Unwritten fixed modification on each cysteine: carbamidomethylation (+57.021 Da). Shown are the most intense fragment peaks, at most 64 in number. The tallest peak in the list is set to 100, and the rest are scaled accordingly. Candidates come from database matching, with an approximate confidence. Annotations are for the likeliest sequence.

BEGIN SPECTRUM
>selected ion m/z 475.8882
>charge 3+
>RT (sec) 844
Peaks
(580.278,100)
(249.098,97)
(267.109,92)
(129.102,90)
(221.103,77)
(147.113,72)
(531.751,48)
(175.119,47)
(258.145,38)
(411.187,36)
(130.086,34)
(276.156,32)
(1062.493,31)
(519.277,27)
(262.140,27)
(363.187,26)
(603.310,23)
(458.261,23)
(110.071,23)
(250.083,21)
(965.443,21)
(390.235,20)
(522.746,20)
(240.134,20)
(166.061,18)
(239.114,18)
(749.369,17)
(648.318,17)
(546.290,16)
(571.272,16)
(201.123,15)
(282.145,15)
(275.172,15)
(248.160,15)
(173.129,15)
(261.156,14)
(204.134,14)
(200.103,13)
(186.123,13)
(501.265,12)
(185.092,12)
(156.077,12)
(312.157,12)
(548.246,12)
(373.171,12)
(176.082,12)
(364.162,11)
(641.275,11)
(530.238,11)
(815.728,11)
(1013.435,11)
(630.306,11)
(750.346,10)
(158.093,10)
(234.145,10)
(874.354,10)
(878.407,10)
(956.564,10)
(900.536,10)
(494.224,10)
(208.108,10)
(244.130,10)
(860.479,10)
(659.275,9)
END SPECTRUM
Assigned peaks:
y1 +K: 147.113
y2 +N[+0.9840]: 262.140
y3 +K: 390.235
y4 +E: 519.277
y5 +E: 648.318
y6 +T: 749.369
y7 +E: 878.407
y8 +S: 965.443
y9 +P: 1062.493
y9^2: 531.751
y10^2 +P: 580.278
b2 +EH: 267.109
b3 +P: 364.162
b5 +PS: 548.246
y1-18: 129.102
y1-17: 130.086
y2-18: 244.130
y4-18: 501.265
y5-18: 630.306
y9-18^2: 522.746
y10-18^2: 571.272
b2-18: 249.098
b5-18: 530.238
b6-18: 659.275
a2: 239.114
int. PS: 185.092
int. EK-18: 240.134
int. EK: 258.145
int. PPS: 282.145
int. EKN[+0.9840]: 373.171
int. PPSE: 411.187
int. PPSETE: 641.275
imm H: 110.071
Peptide: EHPPSETEEKN[+0.9840]K - almost certain, 99%
Calculated monoisotopic mass: 1424.6420 Da; Error: +0.6 ppm; Cleavages seen: 10 of 11; Precursor neutral mass: 1424.643 Da; Stretches of unproven order: E1-H2

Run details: Sampled organism(s): Homo sapiens. Recorded for this sample: clinical group: histologically normal; time: adult; material: heart; extract: SDS-PAGE gel protein fractionation; method: gel fractionation, LTQ Orbitrap Elite; fraction: 13. Protease for the digest: trypsin. Precursor fragmentation: HCD.